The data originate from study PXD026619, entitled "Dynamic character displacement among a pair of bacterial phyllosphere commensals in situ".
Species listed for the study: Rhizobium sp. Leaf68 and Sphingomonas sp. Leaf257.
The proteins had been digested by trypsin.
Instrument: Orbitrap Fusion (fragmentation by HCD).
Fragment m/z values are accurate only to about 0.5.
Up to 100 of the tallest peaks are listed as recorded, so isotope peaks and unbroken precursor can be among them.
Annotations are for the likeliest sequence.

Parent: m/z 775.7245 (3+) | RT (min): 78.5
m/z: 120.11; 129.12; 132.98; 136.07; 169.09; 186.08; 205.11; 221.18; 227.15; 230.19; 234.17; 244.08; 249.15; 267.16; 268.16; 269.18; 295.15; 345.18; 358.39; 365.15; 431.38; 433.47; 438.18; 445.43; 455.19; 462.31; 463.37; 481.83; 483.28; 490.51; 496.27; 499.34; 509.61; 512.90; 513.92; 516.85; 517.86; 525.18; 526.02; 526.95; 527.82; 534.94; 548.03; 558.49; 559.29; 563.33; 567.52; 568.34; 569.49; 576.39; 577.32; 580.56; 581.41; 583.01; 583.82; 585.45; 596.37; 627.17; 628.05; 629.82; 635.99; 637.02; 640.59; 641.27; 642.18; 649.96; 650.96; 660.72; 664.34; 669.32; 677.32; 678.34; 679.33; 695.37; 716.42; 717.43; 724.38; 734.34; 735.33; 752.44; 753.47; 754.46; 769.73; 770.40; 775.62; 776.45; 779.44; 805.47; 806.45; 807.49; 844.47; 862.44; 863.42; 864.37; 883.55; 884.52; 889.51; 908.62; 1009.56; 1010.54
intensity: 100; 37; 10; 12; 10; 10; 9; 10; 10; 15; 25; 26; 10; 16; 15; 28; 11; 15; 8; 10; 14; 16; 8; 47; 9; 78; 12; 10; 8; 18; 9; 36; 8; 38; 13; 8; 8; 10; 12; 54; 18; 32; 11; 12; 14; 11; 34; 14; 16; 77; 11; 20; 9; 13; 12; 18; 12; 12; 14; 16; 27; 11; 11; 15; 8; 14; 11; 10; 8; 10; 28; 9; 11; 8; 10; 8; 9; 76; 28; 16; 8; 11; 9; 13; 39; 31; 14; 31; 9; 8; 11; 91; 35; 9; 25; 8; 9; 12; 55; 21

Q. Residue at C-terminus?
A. K (lysine).

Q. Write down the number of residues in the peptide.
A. The peptide has 22 residues.

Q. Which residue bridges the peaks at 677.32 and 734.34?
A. Measured gap 57.02 versus residue mass 57.02: a match to glycine (G).

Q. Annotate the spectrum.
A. 234.17 y(2), 365.15 y(3), 462.31 y(4), 576.39 y(5), 677.32 y(6), 734.34 y(7), 805.47 y(8), 862.44 y(9), 1009.56 y(10), 244.08 b(2), 345.18 b(3), 669.32 b(6), 770.40 b(7), 883.55 b(8), 499.34 b(9)(2+), 534.94 b(10)(2+), 585.45 b(11)(2+), 129.12 y(1)-H2O, 559.29 y(5)-NH3, 716.42 y(7)-H2O, 844.47 y(9)-H2O, 227.15 b(2)-NH3, 120.11 immonium F, 463.37 y(4) iso1, 577.32 y(5) iso1, 678.34 y(6) iso1, 735.33 y(7) iso1, 806.45 y(8) iso1, 863.42 y(9) iso1, 884.52 b(8) iso1, 1010.54 y(10) iso1

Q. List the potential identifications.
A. DQTKPVTLNATFFGAGTNPMSK
Estimated probability: 0.99
Close rivals: nothing close

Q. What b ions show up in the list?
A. b2, b3, b6, b7, b8, b9, b10 and b11.

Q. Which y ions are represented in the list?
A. y2, y3, y4, y5, y6, y7, y8, y9 and y10.